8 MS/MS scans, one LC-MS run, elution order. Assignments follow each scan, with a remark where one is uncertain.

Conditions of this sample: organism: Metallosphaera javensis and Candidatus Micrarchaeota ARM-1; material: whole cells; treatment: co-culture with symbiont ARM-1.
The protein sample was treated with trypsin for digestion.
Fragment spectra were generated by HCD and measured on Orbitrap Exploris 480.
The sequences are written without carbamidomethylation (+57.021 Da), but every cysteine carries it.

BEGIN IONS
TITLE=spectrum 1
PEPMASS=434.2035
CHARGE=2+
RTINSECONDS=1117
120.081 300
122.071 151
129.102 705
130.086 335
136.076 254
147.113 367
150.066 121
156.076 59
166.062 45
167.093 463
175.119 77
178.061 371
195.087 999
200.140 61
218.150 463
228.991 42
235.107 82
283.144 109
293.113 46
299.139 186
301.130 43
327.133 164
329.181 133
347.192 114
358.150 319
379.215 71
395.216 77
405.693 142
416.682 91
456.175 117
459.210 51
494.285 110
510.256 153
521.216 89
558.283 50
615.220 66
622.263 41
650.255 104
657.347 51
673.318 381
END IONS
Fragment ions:
y1 +K 147.113
y2 +A 218.150
y3 +E 347.192
y4 +Y 510.256
y5 +Y 673.318
y6++ +H 405.693
b2 +GH 195.087
b3 +Y 358.150
b4 +Y 521.216
b5 +E 650.255
y1-H2O 129.102
y1-NH3 130.086
y2-H2O 200.140
y3-H2O 329.181
a2 167.093
a5 622.263
YE internal 293.113
YY-CO internal 299.139
HY internal 301.130
YY internal 327.133
YYE internal 456.175
imm(Y) 136.076
Ranked matches:
#1 GHYYEAK (prob. 0.99)
Modifications: none
Calculated mass: 866.3923 Da
Intensity explained: 75%

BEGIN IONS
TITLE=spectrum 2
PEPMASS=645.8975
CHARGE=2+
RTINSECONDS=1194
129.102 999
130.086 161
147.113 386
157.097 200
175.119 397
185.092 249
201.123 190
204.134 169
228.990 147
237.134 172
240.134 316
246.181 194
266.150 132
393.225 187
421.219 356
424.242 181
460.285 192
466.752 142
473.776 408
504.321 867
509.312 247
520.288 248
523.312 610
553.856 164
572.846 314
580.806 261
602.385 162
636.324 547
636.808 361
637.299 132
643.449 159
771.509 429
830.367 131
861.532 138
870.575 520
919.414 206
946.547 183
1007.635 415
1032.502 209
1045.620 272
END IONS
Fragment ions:
y1 +K 147.113
y2 +V 246.181
y6 643.449
y7 +Q 771.509
y8 +V 870.575
y9 +H 1007.635
y9++ 504.321
y10++ +V 553.856
y11++ +P 602.385
b2 +SP 185.092
b4 +VH 421.219
b5 +V 520.288
b8++ +QGK(me) 424.242
b9 +V 946.547
b9++ 473.776
b10 +V 1045.620
b10++ 523.312
b11++ +V 572.846
y1-H2O 129.102
y1-NH3 130.086
b3-H2O 266.150
a2 157.097
a4 393.225
VH internal 237.134
Ranked matches:
#1 SPVHVQGK(me)VVVK (prob. 0.85)
Modifications: methylation on K8
Calculated mass: 1289.7820 Da
Intensity explained: 68%

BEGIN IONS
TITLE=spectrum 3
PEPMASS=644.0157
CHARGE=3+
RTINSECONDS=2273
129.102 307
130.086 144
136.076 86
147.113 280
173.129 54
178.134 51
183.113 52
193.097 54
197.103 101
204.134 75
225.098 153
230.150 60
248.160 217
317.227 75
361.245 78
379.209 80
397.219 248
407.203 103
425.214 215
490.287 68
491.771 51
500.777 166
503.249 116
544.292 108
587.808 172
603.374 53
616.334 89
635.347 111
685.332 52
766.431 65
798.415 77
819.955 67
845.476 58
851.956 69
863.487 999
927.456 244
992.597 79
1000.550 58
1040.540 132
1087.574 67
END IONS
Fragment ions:
y1 +K 147.113
y2 +G 204.134
y15++ 851.956
y1-H2O 129.102
y1-NH3 130.086
y15-CH4SO++ 819.955
b15-H2O++ 798.415
Ranked matches:
#1 GAVSEKDAPK(me)ELLNM(ox)IGK (prob. 0.10)
#2 GAVSEK(me)DAPKELLNM(ox)IGK (prob. 0.10)
#3 GAVSEKD(me)APKELLNM(ox)IGK (prob. 0.05)
Too few site-determining ions to place the modification firmly.

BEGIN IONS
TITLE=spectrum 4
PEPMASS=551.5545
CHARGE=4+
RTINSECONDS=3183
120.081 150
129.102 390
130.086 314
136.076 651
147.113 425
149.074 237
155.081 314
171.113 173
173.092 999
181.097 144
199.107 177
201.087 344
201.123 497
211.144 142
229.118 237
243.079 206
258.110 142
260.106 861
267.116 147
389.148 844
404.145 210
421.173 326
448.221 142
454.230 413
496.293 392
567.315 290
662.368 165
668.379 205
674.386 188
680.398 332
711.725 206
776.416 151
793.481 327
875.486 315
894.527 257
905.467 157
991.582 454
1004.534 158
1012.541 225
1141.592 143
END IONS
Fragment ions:
y1 +K 147.113
y4 +SGY 454.230
y5 +I 567.315
y6 +I 680.398
y7 +I 793.481
y8 +T 894.527
y9 +P 991.582
y9++ 496.293
y17+++ 668.379
b2 +AE 201.087
b15++ 875.486
y1-H2O 129.102
y1-NH3 130.086
a2 173.092
PT-CO internal 171.113
PT-H2O internal 181.097
PT internal 199.107
IS internal 201.123
DL internal 229.118
imm(Y) 136.076
Ranked matches:
#1 AEDLLYK(me)EVHPTIIISGYK (prob. 0.20)
#2 AED(me)LLYKEVHPTIIISGYK (prob. 0.10)
#3 AEDLLYKE(me)VHPTIIISGYK (prob. 0.05)
Too few site-determining ions to place the modification firmly.

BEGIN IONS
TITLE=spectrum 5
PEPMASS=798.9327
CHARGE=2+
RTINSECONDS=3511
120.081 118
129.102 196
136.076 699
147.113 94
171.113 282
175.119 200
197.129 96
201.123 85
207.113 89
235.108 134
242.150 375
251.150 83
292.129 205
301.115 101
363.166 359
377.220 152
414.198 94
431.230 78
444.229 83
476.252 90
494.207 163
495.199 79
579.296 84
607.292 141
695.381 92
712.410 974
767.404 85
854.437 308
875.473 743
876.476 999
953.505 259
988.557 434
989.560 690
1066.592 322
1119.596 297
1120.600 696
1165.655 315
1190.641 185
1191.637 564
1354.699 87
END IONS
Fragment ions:
y1 +R 175.119
y7 712.410
y8 +Y 875.473
y9 +I 988.557
y10 +M 1119.596
y11 +A 1190.641
b2 +IG 171.113
b3 +A 242.150
b5 +YA 476.252
b6 +M 607.292
y7-NH3 695.381
a6 579.296
AY-CO internal 207.113
AY internal 235.108
GAY internal 292.129
GAYA internal 363.166
IYPG internal 431.230
imm(Y) 136.076
y8 iso1 876.476
y9 iso1 989.560
y10 iso1 1120.600
y11 iso1 1191.637
Ranked matches:
#1 IGAYAMIYPGAVVNR via the M+2 peak (prob. 0.90)
Modifications: none
Calculated mass: 1593.8337 Da
Intensity explained: 76%

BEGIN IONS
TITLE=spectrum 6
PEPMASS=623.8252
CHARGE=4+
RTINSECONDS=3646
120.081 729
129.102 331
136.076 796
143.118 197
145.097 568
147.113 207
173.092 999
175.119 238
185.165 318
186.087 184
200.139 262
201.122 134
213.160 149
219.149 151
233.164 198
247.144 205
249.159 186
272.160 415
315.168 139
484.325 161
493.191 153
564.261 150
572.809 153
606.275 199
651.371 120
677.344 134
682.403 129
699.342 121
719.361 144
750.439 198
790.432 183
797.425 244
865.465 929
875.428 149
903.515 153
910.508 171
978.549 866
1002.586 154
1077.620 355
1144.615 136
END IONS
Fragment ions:
y1 +R 175.119
y6 682.403
y7 +D 797.425
y8 +L 910.508
y10 +SF 1144.615
y10++ 572.809
b8-H2O 875.428
a2 200.139
imm(F) 120.081
imm(Y) 136.076
Ranked matches:
#1 NIYK(me)DASSLGDGLSFLDTHAVVR (prob. 0.20)
#2 NIYKD(me)ASSLGDGLSFLDTHAVVR (prob. 0.15)
Too few site-determining ions to place the modification firmly.

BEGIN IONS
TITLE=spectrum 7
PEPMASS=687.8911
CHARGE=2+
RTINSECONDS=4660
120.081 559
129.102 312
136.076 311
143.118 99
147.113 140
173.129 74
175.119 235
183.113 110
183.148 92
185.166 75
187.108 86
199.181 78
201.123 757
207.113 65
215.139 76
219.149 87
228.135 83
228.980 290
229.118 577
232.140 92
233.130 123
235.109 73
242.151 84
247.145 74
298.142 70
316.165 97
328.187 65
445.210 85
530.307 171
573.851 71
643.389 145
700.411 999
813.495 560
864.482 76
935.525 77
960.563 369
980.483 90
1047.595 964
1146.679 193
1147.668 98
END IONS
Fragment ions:
y1 +R 175.119
y4 +QNI 530.307
y5 +I 643.389
y6 +G 700.411
y7 +L 813.495
y8 +F 960.563
y9 +S 1047.595
b2 +N(deam)L 229.118
b3 +V 328.187
a2 201.123
VS internal 187.108
SF-CO internal 207.113
NI internal 228.135
SF internal 235.109
IQ internal 242.151
imm(F) 120.081
Ranked matches:
#1 N(deam)LVSFLGIQNIR (prob. 0.95)
Modifications: deamidation on N1
Calculated mass: 1373.7667 Da
Intensity explained: 67%

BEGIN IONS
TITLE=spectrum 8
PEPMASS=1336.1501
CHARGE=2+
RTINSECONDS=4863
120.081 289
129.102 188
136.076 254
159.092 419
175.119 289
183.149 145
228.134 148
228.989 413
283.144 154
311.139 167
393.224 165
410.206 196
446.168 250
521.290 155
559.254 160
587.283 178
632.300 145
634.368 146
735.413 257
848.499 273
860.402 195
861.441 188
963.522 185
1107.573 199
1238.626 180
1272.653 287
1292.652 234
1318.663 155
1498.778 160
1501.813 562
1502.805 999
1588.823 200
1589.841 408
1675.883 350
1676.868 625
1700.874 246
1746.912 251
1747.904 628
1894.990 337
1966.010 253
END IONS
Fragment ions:
y1 +R 175.119
y3 +AF 393.224
y4 +Q 521.290
y5 +L 634.368
y6 +T 735.413
y7 +L 848.499
y8 +D 963.522
y13 1501.813
y14 +S 1588.823
y15 +S 1675.883
y16 +A 1746.912
b4 446.168
b5 +I 559.254
imm(F) 120.081
imm(W) 159.092
y13 iso1 1502.805
y16 iso1 1747.904
Ranked matches:
#1 DSGWIM(ox)AFASSPQEALDLTLQAFR via the M+1 peak (prob. 0.99)
Modifications: oxidation on M6
Calculated mass: 2669.2796 Da
Intensity explained: 51%